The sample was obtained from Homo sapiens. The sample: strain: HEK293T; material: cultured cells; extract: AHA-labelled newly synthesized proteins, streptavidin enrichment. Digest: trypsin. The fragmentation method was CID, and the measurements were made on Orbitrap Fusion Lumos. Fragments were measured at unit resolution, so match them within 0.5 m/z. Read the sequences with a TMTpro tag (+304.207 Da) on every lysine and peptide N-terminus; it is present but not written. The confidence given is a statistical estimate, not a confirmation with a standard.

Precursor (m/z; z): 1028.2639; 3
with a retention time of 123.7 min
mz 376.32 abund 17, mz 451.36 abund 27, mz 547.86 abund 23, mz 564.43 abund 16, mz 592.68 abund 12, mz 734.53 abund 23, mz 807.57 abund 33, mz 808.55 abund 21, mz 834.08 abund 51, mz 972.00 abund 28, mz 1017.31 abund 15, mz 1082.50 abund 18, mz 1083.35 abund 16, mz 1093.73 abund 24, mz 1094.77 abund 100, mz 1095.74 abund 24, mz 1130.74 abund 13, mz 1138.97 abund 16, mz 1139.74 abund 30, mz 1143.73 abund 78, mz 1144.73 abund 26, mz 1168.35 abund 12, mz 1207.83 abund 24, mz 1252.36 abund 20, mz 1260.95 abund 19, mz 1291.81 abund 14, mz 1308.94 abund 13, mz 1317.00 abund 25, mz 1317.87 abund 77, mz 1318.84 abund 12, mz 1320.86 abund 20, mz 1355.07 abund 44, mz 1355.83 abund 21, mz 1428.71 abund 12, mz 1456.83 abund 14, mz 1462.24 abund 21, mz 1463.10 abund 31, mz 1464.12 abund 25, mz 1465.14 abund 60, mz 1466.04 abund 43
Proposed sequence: APVNTAELTDLLIQQNHIGSVIK
Estimated probability: 0.90
Modified residues: only the fixed ones; Molecular formula: C125[13C]14H234N32[15N]4O41; Mass error: +0.5 ppm; Cleavages seen: 4 of 22; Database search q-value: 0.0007; Protein match: BRCA2 and CDKN1A-interacting protein (BCCIP, Q9P287); Position in protein: 85-107; Species: Homo sapiens; Precursor neutral mass: 3081.770 Da; Order not shown by the fragments: P2-I18, G19-V21
Marked peaks:
807.57 y5
1139.74 y18-18^2
451.36 y1
1317.00 b22^2
808.55 y5+i
1082.50 b17^2 or b8-18
376.32 b1
1138.97 b18^2
564.43 y2